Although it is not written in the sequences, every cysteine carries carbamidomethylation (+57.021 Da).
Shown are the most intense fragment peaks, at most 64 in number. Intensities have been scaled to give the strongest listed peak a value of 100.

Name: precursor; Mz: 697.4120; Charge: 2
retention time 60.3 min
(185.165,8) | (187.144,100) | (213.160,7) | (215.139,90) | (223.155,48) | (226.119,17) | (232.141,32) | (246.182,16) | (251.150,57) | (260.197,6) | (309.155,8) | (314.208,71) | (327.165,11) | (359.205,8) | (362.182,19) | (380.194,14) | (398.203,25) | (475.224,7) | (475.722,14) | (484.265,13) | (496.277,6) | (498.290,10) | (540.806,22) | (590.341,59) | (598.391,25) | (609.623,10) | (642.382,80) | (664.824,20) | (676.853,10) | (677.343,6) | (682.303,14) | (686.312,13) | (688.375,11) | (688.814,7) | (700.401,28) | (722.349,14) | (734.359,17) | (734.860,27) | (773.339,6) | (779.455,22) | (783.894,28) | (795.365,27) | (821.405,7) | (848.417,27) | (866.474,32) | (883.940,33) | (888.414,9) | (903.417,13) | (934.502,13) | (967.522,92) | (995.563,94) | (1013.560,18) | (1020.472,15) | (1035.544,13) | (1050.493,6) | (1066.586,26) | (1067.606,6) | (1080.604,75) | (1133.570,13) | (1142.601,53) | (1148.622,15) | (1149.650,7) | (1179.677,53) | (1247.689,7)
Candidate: TIVITSHPGQ[+0.9840]IVK (confidence 99%)
Modified residues: deamidation on Q10
Cleavages seen: 7 of 12
Source protein: DnaJ homolog subfamily A member 1 (DNAJA1, P31689)
Species: Homo sapiens
Ion assignments:
ion	m/z
int. IV-CO	185.165
a2	187.144
int. IV	213.160
b2	215.139
y2	246.182
b3	314.208
y9^2	484.265
int. PGQ[+0.9840]IV	496.277
y10^2	540.806
y11^2	590.341
y6	642.382
y8	866.474
y9	967.522
b10	1035.544
y10	1080.604
b11	1148.622
y11	1179.677

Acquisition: Taxonomy: Homo sapiens. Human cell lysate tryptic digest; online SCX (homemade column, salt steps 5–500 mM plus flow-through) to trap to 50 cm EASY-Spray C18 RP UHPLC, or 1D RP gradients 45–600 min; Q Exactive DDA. Recorded for this sample: run type: fraction series; material: cell lysate tryptic digest; method: 2D SCX-RP UHPLC-MS/MS, long gradients; fraction: SCX 50 mM salt step. Proteolysis: trypsin. Fragmentation: HCD.